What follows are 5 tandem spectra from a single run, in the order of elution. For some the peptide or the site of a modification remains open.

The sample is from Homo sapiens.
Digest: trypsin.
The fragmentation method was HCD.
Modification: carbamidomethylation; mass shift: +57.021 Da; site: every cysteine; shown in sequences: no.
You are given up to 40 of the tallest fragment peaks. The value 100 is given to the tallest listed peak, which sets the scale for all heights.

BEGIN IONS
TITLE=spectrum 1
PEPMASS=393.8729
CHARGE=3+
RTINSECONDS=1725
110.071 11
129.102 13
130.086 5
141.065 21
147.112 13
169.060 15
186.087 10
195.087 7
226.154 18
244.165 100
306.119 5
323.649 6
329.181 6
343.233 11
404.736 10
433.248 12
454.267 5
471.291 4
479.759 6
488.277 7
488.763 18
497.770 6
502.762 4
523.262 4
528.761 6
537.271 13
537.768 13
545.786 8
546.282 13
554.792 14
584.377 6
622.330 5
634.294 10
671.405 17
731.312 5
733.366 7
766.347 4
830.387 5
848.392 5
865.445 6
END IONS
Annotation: 244.165 y2 | 488.763 y9-H2O(2+) | 226.154 y2-H2O | 671.405 y6 | 169.060 b2-NH3 | 554.792 y10(2+) | 546.282 y10-NH3(2+) | 147.112 y1 | 129.102 y1-H2O | 433.248 y8(2+) | 110.071 imm. H | 343.233 y3 | 186.087 b2 | 404.736 y7(2+) | 545.786 y10-H2O(2+) | 195.087 GH internal | 584.377 y5 | 497.770 y9(2+) | 329.181 SLQ internal | 130.086 y1-NH3 | 454.267 y4-NH3 | 471.291 y4
Likeliest peptide: ANQ[Deamidated]GHSLQVPK [firm, 98%]
Molecular formula: C50H82N16O17 | Precursor mass error: -6.4 ppm | Species: Homo sapiens

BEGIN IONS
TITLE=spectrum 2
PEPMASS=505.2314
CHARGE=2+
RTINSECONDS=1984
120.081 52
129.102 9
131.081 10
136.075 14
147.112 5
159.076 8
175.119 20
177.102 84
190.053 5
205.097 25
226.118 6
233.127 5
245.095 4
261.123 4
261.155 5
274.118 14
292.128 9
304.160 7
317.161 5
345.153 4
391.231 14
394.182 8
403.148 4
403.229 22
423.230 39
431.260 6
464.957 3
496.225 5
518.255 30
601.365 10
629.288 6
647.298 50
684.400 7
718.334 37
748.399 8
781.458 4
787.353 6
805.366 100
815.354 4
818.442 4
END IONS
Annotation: 805.366 y7 | 177.102 a2 | 120.081 imm. F | 647.298 y5 | 718.334 y6 | 518.255 y4 | 205.097 b2 | 403.229 y3 | 175.119 y1 | 274.118 b3-H2O | 131.081 SA-CO internal | 292.128 b3 | 159.076 SA internal | 394.182 y7-H2O(2+) | 304.160 y2 | 629.288 y5-H2O | 787.353 y7-H2O | 496.225 precursor-H2O(2+) | 345.153 b4-H2O
Likeliest peptide: GFSAEDVQ[Deamidated]R [firm, 99%]
Molecular formula: C42H64N12O17 | Precursor mass error: -3.0 ppm | Species: Homo sapiens

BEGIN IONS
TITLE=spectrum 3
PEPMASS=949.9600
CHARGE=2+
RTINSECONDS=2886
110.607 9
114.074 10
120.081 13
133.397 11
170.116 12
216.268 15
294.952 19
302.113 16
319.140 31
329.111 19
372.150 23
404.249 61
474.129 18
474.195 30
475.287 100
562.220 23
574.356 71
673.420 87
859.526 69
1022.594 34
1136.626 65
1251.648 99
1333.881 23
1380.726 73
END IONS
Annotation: 475.287 y5 | 1251.648 y12 | 673.420 y7 | 574.356 y6 | 859.526 y9 | 1136.626 y11 | 404.249 y4 | 1022.594 y10 | 319.140 NGF internal | 372.150 b4 | 120.081 imm. F
Likeliest peptide: AENGFQDNYSVVVASGLK with an M+1 precursor [tentative, 45%] / AENGFQ[Deamidated]DNYSVVVASGLK [speculative, 30%] / AEN[Deamidated]GFQDNYSVVVASGLK [speculative, 15%]
Species: Homo sapiens

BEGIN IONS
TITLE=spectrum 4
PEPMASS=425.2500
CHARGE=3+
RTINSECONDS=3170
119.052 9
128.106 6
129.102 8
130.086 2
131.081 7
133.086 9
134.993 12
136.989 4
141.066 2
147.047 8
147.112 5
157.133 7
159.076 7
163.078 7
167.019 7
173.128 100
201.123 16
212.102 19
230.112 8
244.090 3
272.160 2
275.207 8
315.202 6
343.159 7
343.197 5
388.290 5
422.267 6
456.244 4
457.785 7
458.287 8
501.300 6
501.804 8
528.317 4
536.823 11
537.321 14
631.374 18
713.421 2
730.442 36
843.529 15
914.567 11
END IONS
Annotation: 173.128 a2 | 730.442 y6 | 212.102 ASA-H2O internal | 631.374 y5 | 201.123 b2 | 843.529 y7 | 537.321 y10(2+) M+1 | 536.823 y10(2+) | 914.567 y8 | 230.112 ASA internal | 275.207 y2 | 501.804 y9(2+) M+1 | 458.287 y8(2+) M+1 | 129.102 y1-H2O | 159.076 AS internal | 457.785 y8(2+) | 343.159 VNE internal | 131.081 AS-CO internal | 501.300 y9(2+) | 422.267 y7(2+) | 147.112 y1 | 388.290 y3 | 343.197 IASA internal | 456.244 IVNE internal | 244.090 NE internal | 272.160 b3 | 130.086 y1-NH3 | 713.421 y6-NH3 | 141.066 AS-H2O internal
Likeliest peptide: SIASAIVNELKK with an M+1 precursor [good, 90%]
Molecular formula: C56H101N15O18 | Species: Homo sapiens

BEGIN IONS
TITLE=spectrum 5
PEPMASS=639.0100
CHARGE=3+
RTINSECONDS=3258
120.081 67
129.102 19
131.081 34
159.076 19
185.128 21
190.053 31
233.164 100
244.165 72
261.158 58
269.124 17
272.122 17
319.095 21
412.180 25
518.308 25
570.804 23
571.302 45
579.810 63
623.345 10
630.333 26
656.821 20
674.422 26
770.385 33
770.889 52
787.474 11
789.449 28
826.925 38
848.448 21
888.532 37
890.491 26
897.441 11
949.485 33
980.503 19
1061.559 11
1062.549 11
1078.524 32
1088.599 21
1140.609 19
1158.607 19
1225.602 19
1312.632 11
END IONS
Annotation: 233.164 FL-CO internal | 244.165 y2 | 120.081 imm. F | 579.810 y11(2+) | 261.158 FL internal | 131.081 a2 | 789.449 y7 | 890.491 y8 | 630.333 y12(2+) | 674.422 y6 | 412.180 b5-H2O | 570.804 y11-H2O(2+) | 1158.607 y11 | 1140.609 y11-H2O | 129.102 y1-H2O | 159.076 b2 | 269.124 PGN internal | 272.122 N[Deamidated]GV internal | 1061.559 y10
Likeliest peptide: SAN[Deamidated]GVILTPGNTDGFLLPK [good, 90%]
Molecular formula: C86H139N21O28 | Precursor mass error: -0.9 ppm | Species: Homo sapiens